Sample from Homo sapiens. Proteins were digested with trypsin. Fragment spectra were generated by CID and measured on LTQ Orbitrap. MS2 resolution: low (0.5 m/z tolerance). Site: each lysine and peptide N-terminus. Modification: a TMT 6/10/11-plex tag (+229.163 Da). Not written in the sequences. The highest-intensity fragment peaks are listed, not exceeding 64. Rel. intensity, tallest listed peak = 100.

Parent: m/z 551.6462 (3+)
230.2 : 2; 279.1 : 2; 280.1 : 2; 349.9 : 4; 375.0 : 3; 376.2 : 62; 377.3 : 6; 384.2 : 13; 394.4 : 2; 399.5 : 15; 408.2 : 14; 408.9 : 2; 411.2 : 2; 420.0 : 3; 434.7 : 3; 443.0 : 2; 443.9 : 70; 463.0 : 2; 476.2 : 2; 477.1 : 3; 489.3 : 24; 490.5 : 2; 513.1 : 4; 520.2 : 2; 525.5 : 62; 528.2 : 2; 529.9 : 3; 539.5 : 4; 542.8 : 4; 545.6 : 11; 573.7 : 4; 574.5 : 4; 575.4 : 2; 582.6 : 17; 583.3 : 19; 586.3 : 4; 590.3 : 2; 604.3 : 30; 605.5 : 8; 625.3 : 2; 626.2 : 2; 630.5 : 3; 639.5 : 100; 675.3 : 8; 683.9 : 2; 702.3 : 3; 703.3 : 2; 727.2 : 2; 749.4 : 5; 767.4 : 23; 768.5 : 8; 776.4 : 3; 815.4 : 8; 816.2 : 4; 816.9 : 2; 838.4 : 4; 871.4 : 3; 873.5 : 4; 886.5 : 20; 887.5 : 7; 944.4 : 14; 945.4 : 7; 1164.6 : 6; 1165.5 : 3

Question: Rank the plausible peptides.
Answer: GQEGTLAYDLK (99%)

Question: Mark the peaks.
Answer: y1+ at 376.2; y2+ at 489.3; y3+ at 604.3; y4+ at 767.4; y4++ at 384.2; y5+ at 838.4; b5+ at 702.3; b6+ at 815.4; b6++ at 408.2; b7+ at 886.5; b7++ at 443.9; b8++ at 525.5; b9+ at 1164.6; b9++ at 582.6; b10++ at 639.5; y3-H2O+ at 586.3; y4-H2O+ at 749.4; b6-H2O++ at 399.5; b7-H2O++ at 434.7; b9-H2O++ at 573.7; y10-NH3++ or y10-H2O++ at 675.3; parent-H2O+++ at 545.6; y1+ 13C at 377.3; y2+ 13C at 490.5; y3+ 13C at 605.5; y4+ 13C at 768.5; b6+ 13C at 816.2; b7+ 13C at 887.5; b9+ 13C at 1165.5

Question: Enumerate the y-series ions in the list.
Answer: y1, y2, y3, y4 and y5.

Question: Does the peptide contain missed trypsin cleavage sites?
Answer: No.